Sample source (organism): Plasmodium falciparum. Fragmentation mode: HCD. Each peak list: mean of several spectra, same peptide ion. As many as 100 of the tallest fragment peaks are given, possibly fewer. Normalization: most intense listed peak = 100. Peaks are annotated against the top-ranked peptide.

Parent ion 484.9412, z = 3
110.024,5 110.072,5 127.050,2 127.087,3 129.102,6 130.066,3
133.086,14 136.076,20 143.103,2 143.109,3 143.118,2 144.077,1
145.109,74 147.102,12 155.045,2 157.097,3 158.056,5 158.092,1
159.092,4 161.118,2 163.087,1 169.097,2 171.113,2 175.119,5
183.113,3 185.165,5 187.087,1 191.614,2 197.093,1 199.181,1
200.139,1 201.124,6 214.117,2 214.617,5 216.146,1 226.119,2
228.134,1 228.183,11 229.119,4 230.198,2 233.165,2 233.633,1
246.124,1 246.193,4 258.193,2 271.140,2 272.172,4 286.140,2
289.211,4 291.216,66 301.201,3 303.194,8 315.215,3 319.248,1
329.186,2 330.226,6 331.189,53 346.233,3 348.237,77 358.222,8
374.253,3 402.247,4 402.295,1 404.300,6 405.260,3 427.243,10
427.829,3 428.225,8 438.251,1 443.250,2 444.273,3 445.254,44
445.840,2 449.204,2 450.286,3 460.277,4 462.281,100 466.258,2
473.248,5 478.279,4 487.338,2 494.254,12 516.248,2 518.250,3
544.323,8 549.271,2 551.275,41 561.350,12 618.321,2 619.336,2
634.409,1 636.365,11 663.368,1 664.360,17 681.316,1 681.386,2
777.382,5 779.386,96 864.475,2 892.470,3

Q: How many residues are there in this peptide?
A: Residue count: 10.

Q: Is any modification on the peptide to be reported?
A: Yes - an iTRAQ 4-plex tag on the N-terminus and an iTRAQ 4-plex tag on K10.

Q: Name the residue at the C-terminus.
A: Residue: lysine (K).

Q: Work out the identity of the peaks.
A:
291.216,y1
348.237,y2
462.281,y3
561.350,y4
331.189,b1
494.254,b2
551.275,b3
664.360,b4
779.386,b5
892.470,b6
330.226,y2-H2O
444.273,y3-H2O
445.254,y3-NH3
544.323,y4-NH3
303.194,a1
466.258,a2
636.365,a4
864.475,a6
143.118,internal-GL-CO
171.113,internal-GL
201.124,internal-LD-CO
214.117,internal-VN
229.119,internal-LD
271.140,internal-VNG
286.140,internal-GLD
449.204,internal-YGLD
136.076,imm. Y
159.092,imm. W
145.109,whole tag

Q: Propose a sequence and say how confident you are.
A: [iTRAQ4plex]-WYGLDLVNGK[iTRAQ4plex]
Certainty: firm

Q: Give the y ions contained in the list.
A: y1, y2, y3 and y4.

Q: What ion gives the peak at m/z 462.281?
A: m/z 462.281, ion y3, the last 3 residues (NGK), charge 1+.

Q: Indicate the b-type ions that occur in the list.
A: b1, b2, b3, b4, b5 and b6.